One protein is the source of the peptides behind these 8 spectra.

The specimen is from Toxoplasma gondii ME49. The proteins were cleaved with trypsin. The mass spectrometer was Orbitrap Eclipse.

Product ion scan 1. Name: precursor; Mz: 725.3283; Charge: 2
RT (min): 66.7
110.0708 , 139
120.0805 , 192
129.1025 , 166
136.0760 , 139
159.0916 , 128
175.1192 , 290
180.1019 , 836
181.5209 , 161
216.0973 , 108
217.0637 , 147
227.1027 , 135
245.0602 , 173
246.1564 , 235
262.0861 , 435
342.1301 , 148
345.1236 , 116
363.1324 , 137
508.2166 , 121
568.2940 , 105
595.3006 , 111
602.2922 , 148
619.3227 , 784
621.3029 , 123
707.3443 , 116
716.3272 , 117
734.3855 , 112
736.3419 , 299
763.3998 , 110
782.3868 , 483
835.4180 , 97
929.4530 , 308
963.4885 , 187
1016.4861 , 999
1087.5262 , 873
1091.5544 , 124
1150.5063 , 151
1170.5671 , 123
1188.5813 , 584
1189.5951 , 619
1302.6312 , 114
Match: M[Oxidation]NTASFYPFEAR
Est. probability: 0.99
Other candidates: none close
Labelled peaks: 120.08 [F immonium], 136.08 [Y immonium], 175.12 [y1], 216.10 [internal NT], 245.06 [b2-NH3], 246.16 [y2], 262.09 [b2], 345.12 [b3-H2O], 363.13 [b3], 602.29 [y5-NH3], 619.32 [y5], 716.33 [prec-H2O^2+], 782.39 [y6], 929.45 [y7], 1016.49 [y8], 1087.53 [y9], 1170.57 [y10-H2O], 1188.58 [y10], 1189.60 [y10 iso1], 1302.63 [y11]

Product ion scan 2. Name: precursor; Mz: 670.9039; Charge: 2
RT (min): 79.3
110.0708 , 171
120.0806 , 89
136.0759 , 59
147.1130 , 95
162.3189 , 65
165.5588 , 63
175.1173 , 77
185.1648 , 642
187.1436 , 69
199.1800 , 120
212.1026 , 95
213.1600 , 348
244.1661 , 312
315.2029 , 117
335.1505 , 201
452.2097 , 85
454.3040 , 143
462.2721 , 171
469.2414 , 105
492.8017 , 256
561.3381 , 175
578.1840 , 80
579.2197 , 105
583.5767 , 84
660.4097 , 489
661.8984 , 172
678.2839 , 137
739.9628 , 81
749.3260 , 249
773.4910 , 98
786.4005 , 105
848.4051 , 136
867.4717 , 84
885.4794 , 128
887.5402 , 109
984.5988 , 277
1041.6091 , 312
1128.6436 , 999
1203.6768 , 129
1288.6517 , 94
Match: VLSGPNIVVFAPK
Est. probability: 0.99
Other candidates: none close
Labelled peaks: 120.08 [F immonium], 147.11 [y1], 185.16 [a2], 212.10 [internal PN], 213.16 [b2], 244.17 [y2], 315.20 [y3], 462.27 [y4], 492.80 [y9^2+], 561.34 [y5], 660.41 [y6], 661.90 [prec-H2O^2+], 773.49 [y7], 887.54 [y8], 984.60 [y9], 1041.61 [y10], 1128.64 [y11]

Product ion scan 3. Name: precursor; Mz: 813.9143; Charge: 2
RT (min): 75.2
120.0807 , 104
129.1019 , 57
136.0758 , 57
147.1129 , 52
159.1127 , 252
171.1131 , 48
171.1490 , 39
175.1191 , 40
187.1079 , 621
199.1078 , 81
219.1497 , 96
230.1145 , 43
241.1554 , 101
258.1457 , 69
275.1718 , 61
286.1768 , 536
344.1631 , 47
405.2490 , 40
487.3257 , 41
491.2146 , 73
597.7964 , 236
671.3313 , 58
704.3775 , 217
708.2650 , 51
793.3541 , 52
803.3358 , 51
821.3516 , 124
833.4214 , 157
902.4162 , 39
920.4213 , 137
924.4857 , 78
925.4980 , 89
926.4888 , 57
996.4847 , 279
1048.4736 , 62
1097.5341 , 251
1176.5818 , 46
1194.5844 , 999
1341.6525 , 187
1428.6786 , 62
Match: SVVFPTYEGC[Carbamidomethyl]LVQK
Est. probability: 0.99
Other candidates: none close
Labelled peaks: 120.08 [F immonium], 129.10 [y1-H2O], 136.08 [Y immonium], 147.11 [y1], 159.11 [a2], 171.11 [internal PT-CO], 187.11 [b2], 199.11 [internal PT], 258.15 [y2-NH3], 275.17 [y2], 286.18 [b3], 487.33 [y4], 491.21 [internal PTYE], 597.80 [y10^2+], 671.33 [y11^2+], 704.38 [y6], 708.27 [internal PTYEGC[Carbamidomethyl]], 833.42 [y7], 996.48 [y8], 1097.53 [y9], 1176.58 [y10-H2O], 1194.58 [y10], 1341.65 [y11]

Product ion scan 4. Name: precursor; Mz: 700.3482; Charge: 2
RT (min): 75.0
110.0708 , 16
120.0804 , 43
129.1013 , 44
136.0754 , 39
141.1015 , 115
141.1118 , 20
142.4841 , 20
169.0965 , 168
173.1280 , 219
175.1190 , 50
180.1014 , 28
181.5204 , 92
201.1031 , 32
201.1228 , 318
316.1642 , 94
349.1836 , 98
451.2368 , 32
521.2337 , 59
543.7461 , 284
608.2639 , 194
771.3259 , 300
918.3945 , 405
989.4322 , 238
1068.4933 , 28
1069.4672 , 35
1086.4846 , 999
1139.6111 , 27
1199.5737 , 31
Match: SLLPAFYSGDSSR
Est. probability: 0.99
Other candidates: none close
Labelled peaks: 120.08 [F immonium], 136.08 [Y immonium], 141.10 [internal PA-CO], 169.10 [internal PA], 173.13 [a2], 175.12 [y1], 201.12 [b2], 316.16 [internal PAF], 349.18 [y3], 521.23 [y5], 543.75 [y10^2+], 608.26 [y6], 771.33 [y7], 918.39 [y8], 989.43 [y9], 1069.47 [y10-NH3], 1086.48 [y10], 1199.57 [y11]

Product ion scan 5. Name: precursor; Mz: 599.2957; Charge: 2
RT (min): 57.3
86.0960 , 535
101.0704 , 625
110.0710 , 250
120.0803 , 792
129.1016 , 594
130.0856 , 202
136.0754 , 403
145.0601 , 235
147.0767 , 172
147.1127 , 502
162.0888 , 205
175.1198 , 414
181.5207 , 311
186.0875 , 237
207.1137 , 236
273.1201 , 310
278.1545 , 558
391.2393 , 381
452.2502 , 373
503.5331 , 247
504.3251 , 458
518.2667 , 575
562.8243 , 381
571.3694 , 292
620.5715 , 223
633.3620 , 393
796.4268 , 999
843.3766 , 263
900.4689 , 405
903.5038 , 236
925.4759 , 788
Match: SGQEYELLMK
Est. probability: 0.99
Other candidates: none close
Labelled peaks: 86.10 [L/I immonium], 101.07 [Q immonium], 129.10 [y1-H2O], 130.09 [y1-NH3], 136.08 [Y immonium], 145.06 [b2], 147.11 [y1], 186.09 [internal GQ], 273.12 [b3], 278.15 [y2], 391.24 [y3], 504.33 [y4], 518.27 [y8-H2O^2+], 633.36 [y5], 796.43 [y6], 925.48 [y7]

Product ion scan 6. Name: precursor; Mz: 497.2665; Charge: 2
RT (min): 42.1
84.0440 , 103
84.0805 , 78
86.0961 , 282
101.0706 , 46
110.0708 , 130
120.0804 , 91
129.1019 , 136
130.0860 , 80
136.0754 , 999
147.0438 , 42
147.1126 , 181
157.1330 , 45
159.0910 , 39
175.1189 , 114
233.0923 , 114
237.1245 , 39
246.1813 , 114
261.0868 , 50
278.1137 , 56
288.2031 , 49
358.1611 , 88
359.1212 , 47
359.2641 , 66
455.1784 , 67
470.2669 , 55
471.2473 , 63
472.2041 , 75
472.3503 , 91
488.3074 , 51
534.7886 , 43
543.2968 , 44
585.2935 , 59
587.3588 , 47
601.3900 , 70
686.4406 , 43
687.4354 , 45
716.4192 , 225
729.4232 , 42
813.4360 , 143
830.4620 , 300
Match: YNDELLVK
Est. probability: 0.99
Other candidates: none close
Labelled peaks: 84.04 [E-H2O immonium], 84.08 [K-NH3 immonium], 86.10 [L/I immonium], 129.10 [y1-H2O], 130.09 [y1-NH3], 136.08 [Y immonium], 147.11 [y1], 246.18 [y2], 261.09 [b2-NH3], 278.11 [b2], 358.16 [internal DEL], 359.12 [internal NDE], 359.26 [y3], 471.25 [internal DELL], 472.20 [internal NDEL], 472.35 [y4], 601.39 [y5], 716.42 [y6], 813.44 [y7-NH3], 830.46 [y7]

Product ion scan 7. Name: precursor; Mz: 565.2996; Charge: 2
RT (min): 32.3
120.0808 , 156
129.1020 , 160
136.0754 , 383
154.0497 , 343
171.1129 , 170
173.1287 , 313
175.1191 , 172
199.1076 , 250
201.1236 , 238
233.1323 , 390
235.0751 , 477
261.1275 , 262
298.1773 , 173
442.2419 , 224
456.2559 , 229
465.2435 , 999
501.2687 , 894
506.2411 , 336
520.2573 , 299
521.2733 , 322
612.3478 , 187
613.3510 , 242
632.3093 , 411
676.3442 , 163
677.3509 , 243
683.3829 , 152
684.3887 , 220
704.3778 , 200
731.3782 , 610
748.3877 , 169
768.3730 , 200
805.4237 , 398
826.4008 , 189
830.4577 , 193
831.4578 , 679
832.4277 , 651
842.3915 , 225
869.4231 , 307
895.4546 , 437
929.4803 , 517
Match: VTPTVMPEAGK
Est. probability: 0.99
Other candidates: none close
Labelled peaks: 129.10 [y1-H2O], 173.13 [a2], 201.12 [b2], 298.18 [b3], 465.24 [y9^2+], 501.27 [y5], 632.31 [y6], 731.38 [y7], 832.43 [y8], 929.48 [y9]

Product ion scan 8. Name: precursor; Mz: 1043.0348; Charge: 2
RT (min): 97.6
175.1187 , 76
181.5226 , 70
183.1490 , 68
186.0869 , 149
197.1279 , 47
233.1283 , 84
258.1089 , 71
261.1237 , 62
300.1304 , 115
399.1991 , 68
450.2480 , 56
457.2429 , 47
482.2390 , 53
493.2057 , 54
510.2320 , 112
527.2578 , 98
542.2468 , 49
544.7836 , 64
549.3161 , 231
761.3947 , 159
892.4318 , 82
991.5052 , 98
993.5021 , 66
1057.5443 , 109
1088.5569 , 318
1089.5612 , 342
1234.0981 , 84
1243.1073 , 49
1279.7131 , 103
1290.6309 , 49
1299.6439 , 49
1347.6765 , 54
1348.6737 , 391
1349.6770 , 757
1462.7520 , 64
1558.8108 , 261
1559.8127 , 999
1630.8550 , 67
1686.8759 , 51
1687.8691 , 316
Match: NANVGAPLPYPVMPDVGAFR
Est. probability: 0.99
Other candidates: none close
Labelled peaks: 175.12 [y1], 186.09 [b2], 300.13 [b3], 399.20 [b4], 450.25 [y4], 457.24 [internal PYPV], 510.23 [b6-NH3], 527.26 [b6], 544.78 [y10^2+], 549.32 [y5], 761.39 [y7], 892.43 [y8], 991.51 [y9], 1088.56 [y10], 1089.56 [y10 iso1], 1348.67 [y12], 1558.81 [y14], 1686.88 [y16]

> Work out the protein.
Bacterial alpha-2-macroglobulin MG10 domain-containing protein (TGME49_288000, S8EWM8).